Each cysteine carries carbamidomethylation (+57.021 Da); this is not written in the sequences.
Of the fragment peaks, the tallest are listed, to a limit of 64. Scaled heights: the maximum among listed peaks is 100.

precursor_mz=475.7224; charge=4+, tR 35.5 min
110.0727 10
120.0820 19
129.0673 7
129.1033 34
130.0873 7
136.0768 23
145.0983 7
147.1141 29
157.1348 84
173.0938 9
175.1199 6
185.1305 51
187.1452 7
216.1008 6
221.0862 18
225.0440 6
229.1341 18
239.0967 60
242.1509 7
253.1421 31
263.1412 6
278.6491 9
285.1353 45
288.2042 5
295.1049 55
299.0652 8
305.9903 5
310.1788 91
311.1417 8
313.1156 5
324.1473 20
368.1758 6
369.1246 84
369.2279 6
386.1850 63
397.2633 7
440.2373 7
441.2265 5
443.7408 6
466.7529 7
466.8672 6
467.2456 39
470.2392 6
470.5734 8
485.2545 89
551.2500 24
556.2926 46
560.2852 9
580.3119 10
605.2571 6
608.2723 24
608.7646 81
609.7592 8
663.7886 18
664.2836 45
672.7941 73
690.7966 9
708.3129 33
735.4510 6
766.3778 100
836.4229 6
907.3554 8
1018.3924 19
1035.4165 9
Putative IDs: {"HFTVAQN(deam)ERFDEDYK": "75%", "HFTVAQ(deam)NERFDEDYK": "20%"}
Species: Homo sapiens; Observed mass: 1898.860 Da
Peak labels (best match): 310.1788: y2, 485.2545: b4, 608.7646: y9^2, 672.7941: y10^2, 386.1850: b3, 556.2926: b5, 664.2836: y10-NH3^2, 285.1353: b2, 467.2456: b4-H2O, 129.1033: y1-H2O, 708.3129: y11^2, 147.1141: y1, 551.2500: y8^2, 136.0768: immonium Y, 120.0820: immonium F, 663.7886: y10-H2O^2, 110.0727: immonium H, 278.6491: b5^2, 130.0873: y1-NH3, 368.1758: b3-H2O

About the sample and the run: Organism: Homo sapiens. The enzyme used for digestion was trypsin. Frag. method: HCD.